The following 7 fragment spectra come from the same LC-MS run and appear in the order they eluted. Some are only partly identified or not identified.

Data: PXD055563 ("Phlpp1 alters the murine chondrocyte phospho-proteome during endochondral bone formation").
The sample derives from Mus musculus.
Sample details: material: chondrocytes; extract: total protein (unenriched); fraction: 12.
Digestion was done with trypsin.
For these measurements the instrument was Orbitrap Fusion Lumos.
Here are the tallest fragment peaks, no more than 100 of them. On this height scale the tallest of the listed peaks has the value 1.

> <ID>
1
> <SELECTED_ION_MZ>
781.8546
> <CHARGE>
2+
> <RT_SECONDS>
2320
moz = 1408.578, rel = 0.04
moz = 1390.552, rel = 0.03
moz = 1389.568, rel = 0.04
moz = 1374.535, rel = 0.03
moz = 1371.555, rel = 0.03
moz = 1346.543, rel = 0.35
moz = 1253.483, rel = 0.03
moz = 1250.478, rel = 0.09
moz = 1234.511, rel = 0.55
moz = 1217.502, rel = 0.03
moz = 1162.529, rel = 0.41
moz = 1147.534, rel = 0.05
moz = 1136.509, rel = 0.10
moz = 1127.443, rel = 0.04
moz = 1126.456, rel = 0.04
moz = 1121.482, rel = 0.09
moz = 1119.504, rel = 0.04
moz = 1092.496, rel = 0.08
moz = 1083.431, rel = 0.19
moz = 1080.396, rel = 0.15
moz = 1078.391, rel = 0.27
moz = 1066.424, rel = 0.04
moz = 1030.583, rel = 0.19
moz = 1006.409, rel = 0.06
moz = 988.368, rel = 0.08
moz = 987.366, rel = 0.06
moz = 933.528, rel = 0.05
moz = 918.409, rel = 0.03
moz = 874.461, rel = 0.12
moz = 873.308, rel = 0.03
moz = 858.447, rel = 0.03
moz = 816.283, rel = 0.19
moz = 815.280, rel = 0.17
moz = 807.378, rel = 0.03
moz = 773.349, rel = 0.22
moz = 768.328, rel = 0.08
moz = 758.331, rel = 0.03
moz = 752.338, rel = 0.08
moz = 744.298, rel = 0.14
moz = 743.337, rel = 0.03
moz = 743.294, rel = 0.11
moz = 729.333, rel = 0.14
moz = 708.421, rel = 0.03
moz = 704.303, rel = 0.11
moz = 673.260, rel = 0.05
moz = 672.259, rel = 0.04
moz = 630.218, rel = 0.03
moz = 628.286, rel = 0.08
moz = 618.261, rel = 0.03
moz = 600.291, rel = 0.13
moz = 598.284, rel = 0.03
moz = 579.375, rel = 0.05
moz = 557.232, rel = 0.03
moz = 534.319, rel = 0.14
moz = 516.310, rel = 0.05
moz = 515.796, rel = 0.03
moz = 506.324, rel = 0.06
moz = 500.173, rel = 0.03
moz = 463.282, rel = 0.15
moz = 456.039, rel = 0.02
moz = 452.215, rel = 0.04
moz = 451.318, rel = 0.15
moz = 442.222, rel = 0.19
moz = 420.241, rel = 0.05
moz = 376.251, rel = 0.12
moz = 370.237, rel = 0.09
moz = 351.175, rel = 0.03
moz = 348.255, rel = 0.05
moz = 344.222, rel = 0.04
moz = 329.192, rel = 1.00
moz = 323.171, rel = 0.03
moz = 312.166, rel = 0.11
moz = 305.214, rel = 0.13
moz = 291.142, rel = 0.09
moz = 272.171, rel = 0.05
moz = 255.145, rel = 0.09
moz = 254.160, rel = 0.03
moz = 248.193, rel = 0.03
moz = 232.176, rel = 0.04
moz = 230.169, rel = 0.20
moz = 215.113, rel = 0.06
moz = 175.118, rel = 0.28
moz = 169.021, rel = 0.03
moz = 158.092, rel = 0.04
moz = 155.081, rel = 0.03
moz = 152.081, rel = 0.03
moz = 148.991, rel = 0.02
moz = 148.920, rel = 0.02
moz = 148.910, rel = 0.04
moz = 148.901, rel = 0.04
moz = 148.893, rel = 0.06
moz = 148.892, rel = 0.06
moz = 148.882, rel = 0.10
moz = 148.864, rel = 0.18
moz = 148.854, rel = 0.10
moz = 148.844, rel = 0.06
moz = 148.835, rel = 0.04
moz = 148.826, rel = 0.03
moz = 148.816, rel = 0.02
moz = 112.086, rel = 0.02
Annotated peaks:
112.086 imm. R-NH3
158.092 y(1)-NH3
175.118 y(1)
254.160 y(2)-H2O
255.145 y(2)-NH3
272.171 y(2)
305.214 whole tag
312.166 y(3)-NH3
329.192 y(3)
442.222 b(1)
600.291 a(3)
628.286 b(3)
1121.482 y(11)
1234.511 b(9)
Peptide candidates:
#1 [TMTpro]-DGEEAGAYDGPR with a sodium ion in place of a proton (+21.982 Da); the site is not settled - 90%

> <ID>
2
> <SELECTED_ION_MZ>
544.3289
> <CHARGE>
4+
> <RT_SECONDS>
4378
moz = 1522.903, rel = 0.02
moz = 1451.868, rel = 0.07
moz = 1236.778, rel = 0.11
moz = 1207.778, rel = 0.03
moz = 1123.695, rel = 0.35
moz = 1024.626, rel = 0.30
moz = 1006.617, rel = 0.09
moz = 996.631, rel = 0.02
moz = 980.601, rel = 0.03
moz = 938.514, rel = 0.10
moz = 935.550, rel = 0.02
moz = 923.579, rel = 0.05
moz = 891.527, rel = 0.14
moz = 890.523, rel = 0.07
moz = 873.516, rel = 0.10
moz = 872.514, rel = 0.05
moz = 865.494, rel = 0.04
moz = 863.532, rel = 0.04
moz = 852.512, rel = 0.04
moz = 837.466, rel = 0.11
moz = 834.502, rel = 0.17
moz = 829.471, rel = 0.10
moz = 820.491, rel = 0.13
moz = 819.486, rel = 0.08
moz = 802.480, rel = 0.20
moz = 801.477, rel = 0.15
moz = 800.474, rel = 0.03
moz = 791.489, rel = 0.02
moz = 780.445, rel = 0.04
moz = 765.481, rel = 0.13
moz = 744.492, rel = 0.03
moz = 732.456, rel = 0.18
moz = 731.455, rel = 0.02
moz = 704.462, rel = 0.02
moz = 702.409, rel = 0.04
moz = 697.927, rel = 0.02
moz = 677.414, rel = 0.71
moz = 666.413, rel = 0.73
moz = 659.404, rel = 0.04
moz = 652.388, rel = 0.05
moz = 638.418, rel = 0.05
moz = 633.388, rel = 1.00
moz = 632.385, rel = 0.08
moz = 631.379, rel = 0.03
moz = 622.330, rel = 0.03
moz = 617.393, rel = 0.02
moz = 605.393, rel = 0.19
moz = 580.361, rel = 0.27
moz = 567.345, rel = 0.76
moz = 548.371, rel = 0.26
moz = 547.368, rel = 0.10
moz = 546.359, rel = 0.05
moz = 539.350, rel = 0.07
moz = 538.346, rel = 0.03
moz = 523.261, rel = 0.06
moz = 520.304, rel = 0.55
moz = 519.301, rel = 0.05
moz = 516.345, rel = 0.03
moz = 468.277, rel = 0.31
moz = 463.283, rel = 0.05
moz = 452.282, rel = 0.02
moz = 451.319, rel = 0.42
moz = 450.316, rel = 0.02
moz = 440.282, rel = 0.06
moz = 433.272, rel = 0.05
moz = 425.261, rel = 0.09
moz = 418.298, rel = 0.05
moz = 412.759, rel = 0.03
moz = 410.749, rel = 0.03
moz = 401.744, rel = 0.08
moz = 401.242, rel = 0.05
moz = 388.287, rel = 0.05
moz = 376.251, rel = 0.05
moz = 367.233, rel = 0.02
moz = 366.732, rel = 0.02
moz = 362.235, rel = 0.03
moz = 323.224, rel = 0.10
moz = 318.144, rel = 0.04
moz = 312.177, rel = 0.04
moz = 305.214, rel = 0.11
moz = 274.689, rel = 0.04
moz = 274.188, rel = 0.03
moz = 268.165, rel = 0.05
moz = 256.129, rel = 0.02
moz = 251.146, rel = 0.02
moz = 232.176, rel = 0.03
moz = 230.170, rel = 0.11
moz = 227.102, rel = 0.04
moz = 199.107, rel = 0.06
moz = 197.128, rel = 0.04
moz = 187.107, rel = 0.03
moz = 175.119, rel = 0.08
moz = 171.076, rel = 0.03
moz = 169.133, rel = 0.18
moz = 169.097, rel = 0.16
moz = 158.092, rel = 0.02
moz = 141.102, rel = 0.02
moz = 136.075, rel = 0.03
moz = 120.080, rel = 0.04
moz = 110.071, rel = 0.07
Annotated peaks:
120.080 imm. F
274.689 y(2)^2+
305.214 whole tag
418.298 b(1)
451.319 y(1)
548.371 y(2)
765.481 b(4)
Peptide candidates:
#1 [TMTpro]-LFSILSMM[Oxidation]LLRPK[TMTpro] isolated at M+1 - 45%
#2 [TMTpro]-LFSILSM[Oxidation]MLLRPK[TMTpro] isolated at M+1 - 10%

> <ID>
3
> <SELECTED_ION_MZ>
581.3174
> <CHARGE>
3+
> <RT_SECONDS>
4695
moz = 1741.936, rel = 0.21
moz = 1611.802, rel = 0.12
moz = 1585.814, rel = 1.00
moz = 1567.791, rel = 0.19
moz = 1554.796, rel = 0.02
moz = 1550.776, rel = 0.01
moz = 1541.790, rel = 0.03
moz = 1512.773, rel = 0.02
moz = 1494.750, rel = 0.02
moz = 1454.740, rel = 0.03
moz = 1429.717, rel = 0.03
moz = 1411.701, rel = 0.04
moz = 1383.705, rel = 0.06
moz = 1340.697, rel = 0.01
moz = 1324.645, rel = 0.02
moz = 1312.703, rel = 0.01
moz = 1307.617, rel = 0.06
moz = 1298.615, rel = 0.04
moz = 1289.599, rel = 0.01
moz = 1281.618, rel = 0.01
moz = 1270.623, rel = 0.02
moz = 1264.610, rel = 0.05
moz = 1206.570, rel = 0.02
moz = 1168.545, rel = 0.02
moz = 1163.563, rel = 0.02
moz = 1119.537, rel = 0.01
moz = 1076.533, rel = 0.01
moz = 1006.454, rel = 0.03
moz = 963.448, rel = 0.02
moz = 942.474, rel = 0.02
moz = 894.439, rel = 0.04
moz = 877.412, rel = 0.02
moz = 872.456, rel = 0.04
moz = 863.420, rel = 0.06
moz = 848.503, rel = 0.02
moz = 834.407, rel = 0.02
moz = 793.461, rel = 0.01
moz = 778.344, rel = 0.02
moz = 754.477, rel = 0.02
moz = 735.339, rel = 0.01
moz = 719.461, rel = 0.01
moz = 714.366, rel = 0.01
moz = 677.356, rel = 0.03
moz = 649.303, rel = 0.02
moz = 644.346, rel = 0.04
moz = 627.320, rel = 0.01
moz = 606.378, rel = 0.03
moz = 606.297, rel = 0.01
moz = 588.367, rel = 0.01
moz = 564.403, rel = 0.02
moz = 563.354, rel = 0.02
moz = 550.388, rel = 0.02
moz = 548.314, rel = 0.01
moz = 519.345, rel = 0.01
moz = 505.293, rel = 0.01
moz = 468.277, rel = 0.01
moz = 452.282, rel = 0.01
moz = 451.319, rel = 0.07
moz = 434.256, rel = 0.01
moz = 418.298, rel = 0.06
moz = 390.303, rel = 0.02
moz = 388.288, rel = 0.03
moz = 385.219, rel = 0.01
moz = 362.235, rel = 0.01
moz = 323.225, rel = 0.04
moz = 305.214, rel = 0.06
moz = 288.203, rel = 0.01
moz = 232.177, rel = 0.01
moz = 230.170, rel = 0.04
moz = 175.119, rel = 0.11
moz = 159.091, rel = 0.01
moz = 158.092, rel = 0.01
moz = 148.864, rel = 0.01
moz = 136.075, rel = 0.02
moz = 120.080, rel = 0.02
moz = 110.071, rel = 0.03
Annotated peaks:
158.092 y(1)-NH3
175.119 y(1)
288.203 y(2)
305.214 whole tag
385.219 y(3)-NH3
390.303 a(1)
418.298 b(1)
519.345 b(2)
588.367 b(3)-H2O
606.378 b(3)
627.320 y(5)-NH3
644.346 y(5)
719.461 b(4)
872.456 y(7)
1006.454 y(8)-NH3
1119.537 y(9)-NH3
1206.570 y(10)-NH3
1307.617 y(11)-NH3
1312.703 a(9)
1324.645 y(11)
1340.697 b(9)
1454.740 b(10)
1741.936 prec
Peptide candidates:
#1 [TMTpro]-ITSLEVENQNLR plus a sodium ion in place of a proton (+21.982 Da), site not determined - 90%

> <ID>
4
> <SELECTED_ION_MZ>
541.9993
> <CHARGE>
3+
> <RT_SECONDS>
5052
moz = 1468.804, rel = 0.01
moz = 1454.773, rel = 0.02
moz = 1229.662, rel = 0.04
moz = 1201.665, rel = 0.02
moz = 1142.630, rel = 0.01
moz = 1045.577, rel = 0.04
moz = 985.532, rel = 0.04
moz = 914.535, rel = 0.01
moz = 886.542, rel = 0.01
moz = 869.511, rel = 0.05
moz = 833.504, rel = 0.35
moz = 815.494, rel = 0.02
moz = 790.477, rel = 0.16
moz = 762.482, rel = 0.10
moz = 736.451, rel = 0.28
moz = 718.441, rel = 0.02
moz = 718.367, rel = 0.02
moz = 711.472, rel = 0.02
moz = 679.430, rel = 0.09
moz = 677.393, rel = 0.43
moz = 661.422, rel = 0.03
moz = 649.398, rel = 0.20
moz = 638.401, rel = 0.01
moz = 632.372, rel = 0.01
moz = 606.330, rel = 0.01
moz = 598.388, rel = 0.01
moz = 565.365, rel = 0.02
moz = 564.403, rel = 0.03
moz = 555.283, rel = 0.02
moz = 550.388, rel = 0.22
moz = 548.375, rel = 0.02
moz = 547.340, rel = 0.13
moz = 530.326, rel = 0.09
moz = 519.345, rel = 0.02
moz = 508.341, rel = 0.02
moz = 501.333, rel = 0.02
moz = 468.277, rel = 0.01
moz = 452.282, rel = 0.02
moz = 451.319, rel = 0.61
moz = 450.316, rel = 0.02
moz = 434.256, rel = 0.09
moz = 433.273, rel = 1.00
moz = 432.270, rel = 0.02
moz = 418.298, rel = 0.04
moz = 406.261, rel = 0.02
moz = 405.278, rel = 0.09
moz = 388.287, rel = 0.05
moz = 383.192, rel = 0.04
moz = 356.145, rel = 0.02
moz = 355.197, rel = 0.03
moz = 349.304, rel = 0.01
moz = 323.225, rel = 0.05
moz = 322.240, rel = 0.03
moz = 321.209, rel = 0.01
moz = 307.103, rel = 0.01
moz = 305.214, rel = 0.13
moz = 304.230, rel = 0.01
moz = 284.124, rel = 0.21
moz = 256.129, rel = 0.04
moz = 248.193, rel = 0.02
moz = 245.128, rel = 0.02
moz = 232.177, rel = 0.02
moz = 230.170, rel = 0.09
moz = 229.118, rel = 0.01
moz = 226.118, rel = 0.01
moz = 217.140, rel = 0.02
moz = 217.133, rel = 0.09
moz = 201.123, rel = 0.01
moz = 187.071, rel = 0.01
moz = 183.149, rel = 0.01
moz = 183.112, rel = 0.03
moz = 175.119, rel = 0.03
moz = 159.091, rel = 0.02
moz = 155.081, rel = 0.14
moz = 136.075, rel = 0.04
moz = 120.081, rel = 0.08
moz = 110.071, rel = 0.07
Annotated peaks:
120.081 imm. F
155.081 int(PG)
187.071 int(GE)
201.123 int(EV-CO)
217.133 int(PF-CO)
229.118 int(EV)
245.128 int(PF)
284.124 int(PGE)
305.214 whole tag
383.192 int(PGEV)
405.278 a(1)
433.273 b(1)
451.319 y(1)
530.326 b(2)
550.388 y(2)
649.398 a(3)
661.422 y(3)-H2O
677.393 b(3)
679.430 y(3)
718.441 y(4)-H2O
736.451 y(4)
762.482 a(4)
790.477 b(4)
815.494 y(5)-H2O
833.504 y(5)
Peptide candidates:
#1 [TMTpro]-QPFLPGEVK[TMTpro] isolated at M+1 - 99%
Share of listed intensity explained: 75%; Order not fixed by the main ion series: none

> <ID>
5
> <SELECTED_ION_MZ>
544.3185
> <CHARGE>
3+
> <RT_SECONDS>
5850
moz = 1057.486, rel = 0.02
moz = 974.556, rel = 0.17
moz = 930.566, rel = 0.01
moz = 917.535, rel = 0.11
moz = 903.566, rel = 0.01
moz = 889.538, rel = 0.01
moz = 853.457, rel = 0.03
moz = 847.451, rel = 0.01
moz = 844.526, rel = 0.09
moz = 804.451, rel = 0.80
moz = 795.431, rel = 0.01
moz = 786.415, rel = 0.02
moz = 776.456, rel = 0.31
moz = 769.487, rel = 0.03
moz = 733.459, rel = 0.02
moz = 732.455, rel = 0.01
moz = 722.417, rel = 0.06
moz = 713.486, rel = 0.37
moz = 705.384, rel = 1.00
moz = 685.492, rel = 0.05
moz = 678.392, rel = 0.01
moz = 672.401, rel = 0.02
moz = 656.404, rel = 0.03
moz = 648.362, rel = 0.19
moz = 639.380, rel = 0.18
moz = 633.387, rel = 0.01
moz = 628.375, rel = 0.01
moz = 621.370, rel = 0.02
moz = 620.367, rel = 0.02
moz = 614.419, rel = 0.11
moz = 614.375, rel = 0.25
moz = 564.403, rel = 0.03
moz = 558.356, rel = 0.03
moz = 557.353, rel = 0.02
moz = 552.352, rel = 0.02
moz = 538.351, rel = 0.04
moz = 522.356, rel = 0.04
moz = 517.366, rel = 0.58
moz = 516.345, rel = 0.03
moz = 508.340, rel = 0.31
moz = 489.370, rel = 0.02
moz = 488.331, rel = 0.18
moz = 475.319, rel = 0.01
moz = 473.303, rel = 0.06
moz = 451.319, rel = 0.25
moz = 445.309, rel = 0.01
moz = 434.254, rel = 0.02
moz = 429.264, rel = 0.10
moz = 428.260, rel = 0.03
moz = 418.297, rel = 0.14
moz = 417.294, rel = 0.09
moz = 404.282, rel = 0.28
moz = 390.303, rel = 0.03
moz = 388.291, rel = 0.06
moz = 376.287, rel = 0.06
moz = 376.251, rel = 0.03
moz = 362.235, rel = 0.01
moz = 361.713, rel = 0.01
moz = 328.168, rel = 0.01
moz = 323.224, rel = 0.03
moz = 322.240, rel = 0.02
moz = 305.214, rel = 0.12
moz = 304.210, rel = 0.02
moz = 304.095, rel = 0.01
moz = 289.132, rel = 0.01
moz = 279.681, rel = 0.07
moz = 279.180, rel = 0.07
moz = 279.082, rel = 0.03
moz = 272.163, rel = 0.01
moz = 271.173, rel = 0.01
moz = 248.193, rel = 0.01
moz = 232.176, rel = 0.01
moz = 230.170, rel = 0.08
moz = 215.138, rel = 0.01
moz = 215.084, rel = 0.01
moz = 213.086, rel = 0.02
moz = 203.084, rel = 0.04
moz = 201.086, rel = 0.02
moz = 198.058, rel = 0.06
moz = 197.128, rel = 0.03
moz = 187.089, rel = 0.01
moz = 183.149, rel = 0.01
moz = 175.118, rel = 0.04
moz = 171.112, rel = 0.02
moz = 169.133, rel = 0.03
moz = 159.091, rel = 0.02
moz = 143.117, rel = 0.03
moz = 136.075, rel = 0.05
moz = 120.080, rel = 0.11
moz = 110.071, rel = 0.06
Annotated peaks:
305.214 whole tag
328.168 int(PVM)
376.287 a(1)
404.282 b(1)
451.319 y(1)
489.370 a(2)
508.340 y(2)
517.366 b(2)
614.419 b(3)
621.370 y(3)-H2O
639.380 y(3)
685.492 a(4)
713.486 b(4)
722.417 y(4)-CH4SO
786.415 y(4)
844.526 b(5)
853.457 y(5)-CH4SO
Peptide candidates:
#1 [TMTpro]-VIPVMM[Oxidation]MGK[TMTpro] isolated at M+1 - 99%
Share of listed intensity explained: 34%; Order not fixed by the main ion series: none

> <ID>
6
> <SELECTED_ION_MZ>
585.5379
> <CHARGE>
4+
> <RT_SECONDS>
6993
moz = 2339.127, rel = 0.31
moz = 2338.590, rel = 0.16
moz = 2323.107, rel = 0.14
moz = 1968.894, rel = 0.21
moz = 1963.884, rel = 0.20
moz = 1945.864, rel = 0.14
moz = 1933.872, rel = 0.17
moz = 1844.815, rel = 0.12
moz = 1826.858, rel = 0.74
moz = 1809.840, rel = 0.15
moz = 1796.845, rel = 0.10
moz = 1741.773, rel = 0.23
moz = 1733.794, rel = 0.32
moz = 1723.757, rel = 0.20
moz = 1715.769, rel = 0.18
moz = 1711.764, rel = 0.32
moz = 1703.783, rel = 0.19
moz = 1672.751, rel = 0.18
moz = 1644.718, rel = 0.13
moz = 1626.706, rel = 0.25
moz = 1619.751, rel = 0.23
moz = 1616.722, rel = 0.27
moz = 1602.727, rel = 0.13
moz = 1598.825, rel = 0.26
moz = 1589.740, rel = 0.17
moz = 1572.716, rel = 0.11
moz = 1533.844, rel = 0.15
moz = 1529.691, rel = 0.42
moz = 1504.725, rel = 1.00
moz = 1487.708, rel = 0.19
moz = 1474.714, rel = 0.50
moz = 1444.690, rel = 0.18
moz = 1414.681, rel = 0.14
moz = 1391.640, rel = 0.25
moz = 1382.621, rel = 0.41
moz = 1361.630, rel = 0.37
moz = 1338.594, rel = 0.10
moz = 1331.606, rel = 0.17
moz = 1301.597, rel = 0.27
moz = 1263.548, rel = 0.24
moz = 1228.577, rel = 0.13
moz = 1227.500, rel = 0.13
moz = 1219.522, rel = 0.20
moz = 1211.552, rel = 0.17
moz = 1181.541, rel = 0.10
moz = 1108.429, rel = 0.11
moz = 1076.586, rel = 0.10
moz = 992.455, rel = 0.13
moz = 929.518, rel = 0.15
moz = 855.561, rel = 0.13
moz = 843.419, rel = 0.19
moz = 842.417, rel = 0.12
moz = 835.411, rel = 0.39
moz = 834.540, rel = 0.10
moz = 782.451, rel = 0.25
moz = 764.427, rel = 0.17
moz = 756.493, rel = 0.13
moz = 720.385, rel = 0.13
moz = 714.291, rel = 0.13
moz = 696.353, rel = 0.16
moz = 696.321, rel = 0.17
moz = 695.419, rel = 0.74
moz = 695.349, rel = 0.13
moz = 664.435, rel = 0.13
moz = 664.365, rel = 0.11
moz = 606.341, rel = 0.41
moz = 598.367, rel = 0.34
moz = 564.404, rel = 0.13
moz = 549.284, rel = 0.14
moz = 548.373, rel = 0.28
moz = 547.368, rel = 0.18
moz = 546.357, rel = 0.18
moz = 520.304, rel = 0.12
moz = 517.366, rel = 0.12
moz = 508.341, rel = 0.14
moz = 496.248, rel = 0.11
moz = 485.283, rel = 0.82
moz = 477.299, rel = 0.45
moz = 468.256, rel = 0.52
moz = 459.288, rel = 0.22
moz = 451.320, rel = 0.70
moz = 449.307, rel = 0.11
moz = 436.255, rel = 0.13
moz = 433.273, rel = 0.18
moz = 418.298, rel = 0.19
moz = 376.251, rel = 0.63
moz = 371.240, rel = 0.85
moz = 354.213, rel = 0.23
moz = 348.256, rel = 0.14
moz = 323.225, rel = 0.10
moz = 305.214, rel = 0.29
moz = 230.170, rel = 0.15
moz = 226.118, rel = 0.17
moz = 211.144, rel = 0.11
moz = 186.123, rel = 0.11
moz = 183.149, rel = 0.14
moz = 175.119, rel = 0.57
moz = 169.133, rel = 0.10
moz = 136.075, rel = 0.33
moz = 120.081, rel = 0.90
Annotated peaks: none made
Peptide candidates: not identified

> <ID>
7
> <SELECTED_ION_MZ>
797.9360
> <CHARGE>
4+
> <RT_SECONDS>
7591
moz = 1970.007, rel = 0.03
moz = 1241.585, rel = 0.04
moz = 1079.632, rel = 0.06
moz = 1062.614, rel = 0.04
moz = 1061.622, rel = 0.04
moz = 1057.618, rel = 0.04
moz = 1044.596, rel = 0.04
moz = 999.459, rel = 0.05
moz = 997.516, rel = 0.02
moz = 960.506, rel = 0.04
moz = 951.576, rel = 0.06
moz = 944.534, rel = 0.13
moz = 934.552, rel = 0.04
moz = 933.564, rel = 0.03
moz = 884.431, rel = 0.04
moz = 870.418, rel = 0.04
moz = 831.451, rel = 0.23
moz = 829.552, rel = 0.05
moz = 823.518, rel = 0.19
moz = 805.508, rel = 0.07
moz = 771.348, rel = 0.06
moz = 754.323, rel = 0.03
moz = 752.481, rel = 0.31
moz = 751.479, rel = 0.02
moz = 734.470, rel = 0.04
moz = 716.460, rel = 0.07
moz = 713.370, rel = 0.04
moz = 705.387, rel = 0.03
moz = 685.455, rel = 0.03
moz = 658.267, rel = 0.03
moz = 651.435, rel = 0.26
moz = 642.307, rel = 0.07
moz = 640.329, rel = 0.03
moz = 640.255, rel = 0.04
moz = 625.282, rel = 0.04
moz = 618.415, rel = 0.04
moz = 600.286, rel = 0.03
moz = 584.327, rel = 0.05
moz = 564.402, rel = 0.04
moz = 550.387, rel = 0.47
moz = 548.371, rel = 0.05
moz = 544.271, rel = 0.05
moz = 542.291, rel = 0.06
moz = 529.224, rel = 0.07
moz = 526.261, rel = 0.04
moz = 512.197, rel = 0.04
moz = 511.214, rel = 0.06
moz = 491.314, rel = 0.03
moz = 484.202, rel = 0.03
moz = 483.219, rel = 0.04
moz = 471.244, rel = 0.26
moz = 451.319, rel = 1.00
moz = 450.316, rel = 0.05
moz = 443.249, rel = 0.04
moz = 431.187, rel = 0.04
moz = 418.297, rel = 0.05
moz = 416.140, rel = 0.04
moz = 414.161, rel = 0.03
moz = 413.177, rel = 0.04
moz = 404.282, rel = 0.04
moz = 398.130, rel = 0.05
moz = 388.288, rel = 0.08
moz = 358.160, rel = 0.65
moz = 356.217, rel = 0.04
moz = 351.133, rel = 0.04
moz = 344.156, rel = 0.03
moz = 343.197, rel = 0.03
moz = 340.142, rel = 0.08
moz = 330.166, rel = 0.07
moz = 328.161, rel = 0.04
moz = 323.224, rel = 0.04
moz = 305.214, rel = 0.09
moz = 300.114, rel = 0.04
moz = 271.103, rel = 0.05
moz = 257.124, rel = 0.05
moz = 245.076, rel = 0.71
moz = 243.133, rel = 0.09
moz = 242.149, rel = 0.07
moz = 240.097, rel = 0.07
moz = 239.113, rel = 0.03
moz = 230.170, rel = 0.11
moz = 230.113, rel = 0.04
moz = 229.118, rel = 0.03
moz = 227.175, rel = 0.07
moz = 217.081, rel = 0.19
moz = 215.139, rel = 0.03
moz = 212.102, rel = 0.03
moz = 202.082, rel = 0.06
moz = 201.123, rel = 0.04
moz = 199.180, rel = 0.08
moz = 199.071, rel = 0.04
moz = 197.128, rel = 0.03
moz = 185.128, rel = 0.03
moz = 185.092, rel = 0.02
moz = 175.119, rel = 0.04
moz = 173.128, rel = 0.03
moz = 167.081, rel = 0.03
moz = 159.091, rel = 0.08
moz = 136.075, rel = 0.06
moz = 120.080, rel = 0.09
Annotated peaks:
173.128 int(TV-CO)
185.128 int(AL)
199.180 int(LI-CO)
201.123 int(TV)
202.082 int(SN)
212.102 int(SAA-H2O)
215.139 int(EL-CO)
217.081 a(2)
227.175 int(LI)
229.118 int(DI)
230.113 int(SAA)
242.149 int(IQ)
243.133 int(EL)
245.076 b(2)
257.124 int(QQ)
305.214 whole tag
328.161 int(QQA)
330.166 a(3)
343.197 int(SAAL)
344.156 int(NSAA)
356.217 int(ELI)
358.160 b(3)
416.140 int(EGND)
443.249 a(4)
451.319 y(1)
471.244 b(4)
550.387 y(2)
584.327 b(5)
651.435 y(3)
713.370 b(6)
734.470 y(4)-H2O
752.481 y(4)
805.508 y(5)-H2O
823.518 y(5)
884.431 b(8)
933.564 y(6)-H2O
934.552 y(6)-NH3
951.576 y(6)
999.459 b(9)
1061.622 y(7)-H2O
1062.614 y(7)-NH3
1079.632 y(7)
1241.585 b(11)
Peptide candidates:
#1 DELILEGNDIELVSNSAALIQQATTVK[TMTpro] - 99%
Share of listed intensity explained: 66%; Order not fixed by the main ion series: D1-E2, G7-N8, I10-E11, L12-I20